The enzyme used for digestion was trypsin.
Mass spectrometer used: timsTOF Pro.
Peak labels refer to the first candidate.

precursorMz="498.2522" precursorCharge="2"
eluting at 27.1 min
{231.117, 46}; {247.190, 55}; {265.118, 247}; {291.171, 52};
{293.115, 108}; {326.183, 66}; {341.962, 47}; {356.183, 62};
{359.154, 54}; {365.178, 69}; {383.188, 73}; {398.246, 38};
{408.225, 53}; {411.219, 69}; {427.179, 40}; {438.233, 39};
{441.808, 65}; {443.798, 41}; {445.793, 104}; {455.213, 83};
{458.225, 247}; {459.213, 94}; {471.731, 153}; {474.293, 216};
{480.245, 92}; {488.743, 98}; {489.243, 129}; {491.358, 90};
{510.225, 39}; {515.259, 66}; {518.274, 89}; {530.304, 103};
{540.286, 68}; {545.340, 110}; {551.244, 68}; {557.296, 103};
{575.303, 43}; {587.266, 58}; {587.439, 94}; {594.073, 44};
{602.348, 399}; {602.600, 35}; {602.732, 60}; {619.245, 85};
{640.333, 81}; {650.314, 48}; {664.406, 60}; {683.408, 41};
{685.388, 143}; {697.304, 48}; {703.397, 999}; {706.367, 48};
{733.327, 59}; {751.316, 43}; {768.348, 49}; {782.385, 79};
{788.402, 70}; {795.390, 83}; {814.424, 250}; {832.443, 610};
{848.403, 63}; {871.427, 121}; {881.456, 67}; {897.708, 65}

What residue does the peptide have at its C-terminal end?
K = lysine.

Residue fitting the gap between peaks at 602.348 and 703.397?
Gap 101.049: threonine (T), residue mass 101.048.

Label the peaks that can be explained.
y4+ = 474.29, y5+ = 545.34, y6+ = 602.35, y7+ = 703.40, y8+ = 832.44, b2+ = 293.12, y7-H2O+ = 685.39, y8-H2O+ = 814.42, a2+ = 265.12, precursor-H2O++ = 489.24, int. ETGA = 359.15

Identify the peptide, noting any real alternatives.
{"YETGALDVK": "firm"}

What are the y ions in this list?
y4, y5, y6, y7 and y8.

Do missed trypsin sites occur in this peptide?
Missed sites: 0.

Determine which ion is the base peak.
The signal at m/z 703.397 is annotated y7+: the last 7 residues (TGALDVK), charge 1+.

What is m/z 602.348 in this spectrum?
At m/z 602.348 the ion is y6+, which denotes the last 6 residues (GALDVK), charge 1+.